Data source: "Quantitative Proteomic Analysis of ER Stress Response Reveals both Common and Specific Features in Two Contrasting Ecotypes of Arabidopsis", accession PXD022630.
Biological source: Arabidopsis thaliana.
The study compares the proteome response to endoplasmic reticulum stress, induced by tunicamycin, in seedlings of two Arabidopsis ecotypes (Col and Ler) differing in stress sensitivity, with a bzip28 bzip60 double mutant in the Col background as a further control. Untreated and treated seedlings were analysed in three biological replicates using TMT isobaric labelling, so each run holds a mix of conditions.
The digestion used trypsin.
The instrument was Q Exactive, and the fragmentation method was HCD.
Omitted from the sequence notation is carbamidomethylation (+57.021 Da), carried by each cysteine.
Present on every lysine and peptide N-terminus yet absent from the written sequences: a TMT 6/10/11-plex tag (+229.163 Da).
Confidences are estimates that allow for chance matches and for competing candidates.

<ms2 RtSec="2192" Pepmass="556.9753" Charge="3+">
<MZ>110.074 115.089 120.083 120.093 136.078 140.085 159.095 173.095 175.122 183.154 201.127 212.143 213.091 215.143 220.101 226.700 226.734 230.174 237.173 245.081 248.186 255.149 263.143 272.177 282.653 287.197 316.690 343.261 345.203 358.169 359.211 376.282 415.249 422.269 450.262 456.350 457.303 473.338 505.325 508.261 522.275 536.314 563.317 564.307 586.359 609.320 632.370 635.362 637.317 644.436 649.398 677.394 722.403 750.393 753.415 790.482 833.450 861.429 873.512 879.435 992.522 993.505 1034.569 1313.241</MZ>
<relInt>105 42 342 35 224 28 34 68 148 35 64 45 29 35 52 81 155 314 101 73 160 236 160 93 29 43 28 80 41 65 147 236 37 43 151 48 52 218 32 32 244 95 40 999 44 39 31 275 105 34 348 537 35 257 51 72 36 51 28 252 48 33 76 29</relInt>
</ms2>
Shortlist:
#1 GYNIIEDLYSPR	99%
Chemical formula: C73[13C]4H118N17[15N]O23
Mass error: +19.1 ppm
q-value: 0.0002
Neutral mass: 1667.904 Da
Fragment annotation:
136.078 → immonium Y
175.122 → y_1
230.174 → cleaved tag
245.081 → internal ED
255.149 → y_2-NH3
272.177 → y_2
287.197 → b_1
358.169 → internal IED
359.211 → y_3
422.269 → a_2
450.262 → b_2
522.275 → y_4
536.314 → a_3
564.307 → b_3
635.362 → y_5
649.398 → a_4
677.394 → b_4
750.393 → y_6
790.482 → b_5
861.429 → y_7-H2O
879.435 → y_7
992.522 → y_8